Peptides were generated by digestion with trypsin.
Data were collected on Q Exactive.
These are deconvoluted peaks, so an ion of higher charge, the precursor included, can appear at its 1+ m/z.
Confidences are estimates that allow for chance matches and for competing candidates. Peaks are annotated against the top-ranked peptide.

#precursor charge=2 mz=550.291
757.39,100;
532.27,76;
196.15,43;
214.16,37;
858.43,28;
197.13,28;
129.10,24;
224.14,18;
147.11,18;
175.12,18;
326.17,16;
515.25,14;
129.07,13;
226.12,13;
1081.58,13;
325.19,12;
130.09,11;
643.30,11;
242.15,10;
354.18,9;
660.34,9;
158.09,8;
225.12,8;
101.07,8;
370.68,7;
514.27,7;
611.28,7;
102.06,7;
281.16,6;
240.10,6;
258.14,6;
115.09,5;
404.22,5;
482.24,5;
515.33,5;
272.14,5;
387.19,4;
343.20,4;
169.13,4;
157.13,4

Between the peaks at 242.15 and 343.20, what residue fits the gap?
A residue mass of 101.05, that of threonine (T), matches the observed gap of 101.05.

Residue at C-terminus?
Lysine, symbol K.

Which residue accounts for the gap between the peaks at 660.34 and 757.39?
The distance between the peaks is 97.05, which fits the residue mass of proline (P), 97.05.

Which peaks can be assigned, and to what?
101.07 a1, 102.06 Imm-E, 129.10 y1-H2O, 130.09 y1-NH3, 147.11 y1, 214.16 a2, 224.14 b2-H2O, 225.12 b2-NH3, 226.12 int(PQ), 242.15 b2, 258.14 y2-H2O, 325.19 b3-H2O, 326.17 b3-NH3, 343.20 b3, 354.18 int(PQQ), 370.68 y6-NH3++, 387.19 y3-NH3, 404.22 y3, 482.24 int(PQQQ), 514.27 y4-H2O, 515.25 y4-NH3, 532.27 y4, 611.28 int(PQQQE), 643.30 y5-NH3, 660.34 y5, 757.39 y6, 858.43 y7

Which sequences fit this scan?
1) QITPQQQEK (confidence 0.99)

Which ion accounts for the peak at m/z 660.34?
At m/z 660.34: y5, corresponding to the last 5 residues (QQQEK), charge 1+.